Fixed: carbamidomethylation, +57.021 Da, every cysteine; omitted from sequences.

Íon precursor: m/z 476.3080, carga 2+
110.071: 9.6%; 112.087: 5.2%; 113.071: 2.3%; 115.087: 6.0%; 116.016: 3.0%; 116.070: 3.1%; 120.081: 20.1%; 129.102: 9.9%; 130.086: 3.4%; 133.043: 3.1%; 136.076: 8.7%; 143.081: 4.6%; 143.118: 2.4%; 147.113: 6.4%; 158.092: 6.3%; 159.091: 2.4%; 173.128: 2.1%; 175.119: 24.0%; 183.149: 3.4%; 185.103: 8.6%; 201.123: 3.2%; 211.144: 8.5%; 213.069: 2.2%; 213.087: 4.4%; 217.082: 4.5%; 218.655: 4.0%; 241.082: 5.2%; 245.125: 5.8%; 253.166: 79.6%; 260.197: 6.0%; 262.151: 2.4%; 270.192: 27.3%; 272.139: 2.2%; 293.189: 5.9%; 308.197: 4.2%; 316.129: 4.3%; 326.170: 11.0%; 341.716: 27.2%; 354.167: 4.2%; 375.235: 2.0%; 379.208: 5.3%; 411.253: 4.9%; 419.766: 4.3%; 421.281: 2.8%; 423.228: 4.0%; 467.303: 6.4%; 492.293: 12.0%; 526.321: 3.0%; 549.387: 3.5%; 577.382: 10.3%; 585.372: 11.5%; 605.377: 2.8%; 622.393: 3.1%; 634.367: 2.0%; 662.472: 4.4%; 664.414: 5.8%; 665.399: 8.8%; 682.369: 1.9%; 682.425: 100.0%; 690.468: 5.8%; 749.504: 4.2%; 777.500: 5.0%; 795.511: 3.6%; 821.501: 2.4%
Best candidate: LRPPIISR
ID confidence: very strong
Next best: none
Molecular formula: C43H78N14O10; Monoisotopic mass: 950.6025 Da; Mass error: -1.1 ppm; Matched intensity: 68%; Bonds covered: 6 of 7; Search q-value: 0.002; Protein match: Retinoschisin (RS1, F1MPS1); Organism: Bos taurus; Measured neutral mass: 950.601 Da; Order not fixed by the main ion series: P4-I5
Assignments:
* 112.087 = R-NH3 immonium
* 158.092 = y1-NH3
* 173.128 = IS-CO internal
* 175.119 = y1
* 183.149 = PI-CO internal
* 201.123 = IS internal
* 211.144 = PI internal
* 245.125 = y2-NH3
* 253.166 = b2-NH3
* 262.151 = y2
* 270.192 = b2
* 293.189 = y5^2
* 308.197 = PPI internal
* 341.716 = y6^2
* 375.235 = y3
* 411.253 = y7-NH3^2
* 419.766 = y7^2
* 421.281 = PPII internal
* 467.303 = precursor-H2O^2
* 549.387 = a5
* 577.382 = b5
* 585.372 = y5
* 662.472 = a6
* 664.414 = y6-H2O
* 665.399 = y6-NH3
* 682.425 = y6
* 690.468 = b6
* 749.504 = a7
* 777.500 = b7
* 821.501 = y7-NH3

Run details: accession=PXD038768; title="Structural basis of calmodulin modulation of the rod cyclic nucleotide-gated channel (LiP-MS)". In terms of species, the sample is from Bos taurus. Experimental condition: material: rod outer segment membranes. Peptides were generated by digestion with trypsin. Precursors were fragmented using HCD; instrument: Orbitrap Exploris 480.